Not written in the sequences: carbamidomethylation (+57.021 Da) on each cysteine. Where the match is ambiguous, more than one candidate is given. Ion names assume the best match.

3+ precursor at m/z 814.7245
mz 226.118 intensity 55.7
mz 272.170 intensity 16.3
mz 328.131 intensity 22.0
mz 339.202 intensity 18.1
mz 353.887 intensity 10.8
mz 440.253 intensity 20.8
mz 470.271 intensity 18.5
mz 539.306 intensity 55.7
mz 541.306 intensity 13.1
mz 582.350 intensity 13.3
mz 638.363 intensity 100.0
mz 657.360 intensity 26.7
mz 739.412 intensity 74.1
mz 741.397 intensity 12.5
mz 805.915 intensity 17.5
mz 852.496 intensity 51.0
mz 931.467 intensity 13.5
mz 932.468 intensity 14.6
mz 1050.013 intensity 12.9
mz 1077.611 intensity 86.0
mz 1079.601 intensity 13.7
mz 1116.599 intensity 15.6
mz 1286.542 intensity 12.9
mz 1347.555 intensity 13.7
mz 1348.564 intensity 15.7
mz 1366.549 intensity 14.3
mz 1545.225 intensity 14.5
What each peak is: y2 +PR (272.17), y4 +PT (470.27), y5 +A (541.31), y6 +P (638.36), y7 +T (739.41), y8 +I (852.50), y10 +PQ (1077.61), y10^2 (539.31), b3-H2O (226.12), b14-H2O (1347.56), int PQI (339.20), int PQIT (440.25), b14-H2O M+1 (1348.56)
First choice: VGSPM(+15.99)TESSSNQGSPQITPAPTPR - very likely, 90%
Modified residues: oxidation on M5; Elemental formula: C100H164N30O39S; Monoisotopic mass: 2441.1493 Da; Error: +1.0 ppm; Protein's organism: Ramazzottius varieornatus

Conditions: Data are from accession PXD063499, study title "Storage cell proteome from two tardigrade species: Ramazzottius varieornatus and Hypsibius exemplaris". The study's record names Ramazzottius varieornatus and Hypsibius exemplaris. Recorded for this sample: material: storage cells; treatment: starved 48 h. The digest was prepared with trypsin. The mass spectrometer used was Orbitrap Exploris 480, with HCD as the fragmentation method.